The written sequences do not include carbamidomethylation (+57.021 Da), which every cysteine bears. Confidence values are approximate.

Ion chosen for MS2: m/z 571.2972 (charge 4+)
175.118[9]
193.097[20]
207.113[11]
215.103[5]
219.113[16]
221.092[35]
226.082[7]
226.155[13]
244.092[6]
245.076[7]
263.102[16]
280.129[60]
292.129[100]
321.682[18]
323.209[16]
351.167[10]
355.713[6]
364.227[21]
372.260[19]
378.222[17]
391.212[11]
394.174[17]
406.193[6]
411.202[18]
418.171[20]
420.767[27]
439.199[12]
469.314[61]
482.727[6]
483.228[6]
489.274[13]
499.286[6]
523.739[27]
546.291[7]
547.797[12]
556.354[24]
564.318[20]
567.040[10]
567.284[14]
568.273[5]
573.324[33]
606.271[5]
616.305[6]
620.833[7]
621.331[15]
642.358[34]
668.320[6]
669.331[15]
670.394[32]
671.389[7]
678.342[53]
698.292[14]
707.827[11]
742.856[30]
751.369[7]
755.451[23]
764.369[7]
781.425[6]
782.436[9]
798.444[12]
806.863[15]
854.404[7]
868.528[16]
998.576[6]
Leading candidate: RLKEDILENEDEQNSPPKK (confidence 99%)
Molecular formula: C96H160N28O36 | Precursor mass error: +2.1 ppm | Cleavages seen: 11 of 18 | Source protein: Sister chromatid cohesion protein PDS5 homolog B (PDS5B, Q9NTI5) | Taxon: Homo sapiens | Observed mass: 2281.160 Da | Stretches of unproven order: R1-D5, N9-E10, P17-K19
Fragment annotation:
- 372.260: y3
- 469.314: y4
- 556.354: y5
- 670.394: y6
- 798.444: y7
- 707.827: y12^2
- 764.369: y13^2
- 642.358: b5
- 321.682: b5^2
- 755.451: b6
- 378.222: b6^2
- 868.528: b7
- 499.286: b8^2
- 620.833: b10^2
- 678.342: b11^2
- 742.856: b12^2
- 781.425: y7-17
- 391.212: y7-17^2
- 547.797: b9-17^2
- 669.331: b11-18^2
- 567.040: precursor-17^4
- 323.209: int. PPK

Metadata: Sample source (organism): Homo sapiens. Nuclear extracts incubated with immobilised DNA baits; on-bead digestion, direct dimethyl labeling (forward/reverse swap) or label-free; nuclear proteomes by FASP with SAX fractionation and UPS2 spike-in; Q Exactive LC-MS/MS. The digest was prepared with trypsin. The spectra were recorded with HCD fragmentation.